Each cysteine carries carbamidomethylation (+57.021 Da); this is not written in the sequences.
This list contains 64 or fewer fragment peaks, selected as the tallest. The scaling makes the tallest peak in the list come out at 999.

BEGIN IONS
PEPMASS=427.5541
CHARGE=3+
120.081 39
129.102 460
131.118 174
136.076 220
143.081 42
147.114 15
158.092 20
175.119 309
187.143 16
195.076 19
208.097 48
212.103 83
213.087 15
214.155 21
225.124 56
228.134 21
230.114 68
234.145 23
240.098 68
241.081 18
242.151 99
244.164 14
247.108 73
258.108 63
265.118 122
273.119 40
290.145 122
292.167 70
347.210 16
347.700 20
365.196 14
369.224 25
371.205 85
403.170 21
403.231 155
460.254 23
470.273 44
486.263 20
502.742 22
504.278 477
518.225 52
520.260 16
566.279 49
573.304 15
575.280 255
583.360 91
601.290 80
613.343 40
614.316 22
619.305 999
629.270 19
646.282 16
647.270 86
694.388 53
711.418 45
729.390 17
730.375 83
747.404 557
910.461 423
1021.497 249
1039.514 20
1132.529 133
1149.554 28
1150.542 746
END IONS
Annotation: 175.119 y1 +R, 290.145 y2 +D, 403.231 y3 +L, 504.278 y4 +T, 619.305 y5 +D, 747.404 y6 +K, 910.461 y7 +Y, 1039.514 y8 +E, 520.260 y8++, 242.151 b2 +LQ, 158.092 y1-NH3, 273.119 y2-NH3, 486.263 y4-H2O, 601.290 y5-H2O, 729.390 y6-H2O, 730.375 y6-NH3, 365.196 y6-H2O++, 1021.497 y8-H2O, 1149.554 y9-H2O, 1150.542 y9-NH3, 575.280 y9-H2O++, 225.124 b2-NH3, 214.155 a2, 230.114 QE-CO internal, 240.098 QE-H2O internal, 258.108 QE internal, 292.167 YK internal, 136.076 Y immonium
Best candidate: LQEYKDTLDR
How sure: almost certain
Could also be: nothing close
Mods: none; Monoisotopic mass: 1279.6408 Da; Share of listed intensity explained: 72%; Cleavages seen: 8 of 9; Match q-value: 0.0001; Measured neutral mass: 1279.640 Da

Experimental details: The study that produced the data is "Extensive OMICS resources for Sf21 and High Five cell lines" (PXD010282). Species in the dataset: Spodoptera frugiperda and Trichoplusia ni. The sample: strain: High Five; material: cells; extract: tryptic peptides, high pH reversed-phase prefractionated; method: MaxQuant Andromeda peak list, HCD FTMS. The protease used was trypsin. Charge deconvolution was applied to those fragments whose charge was readable.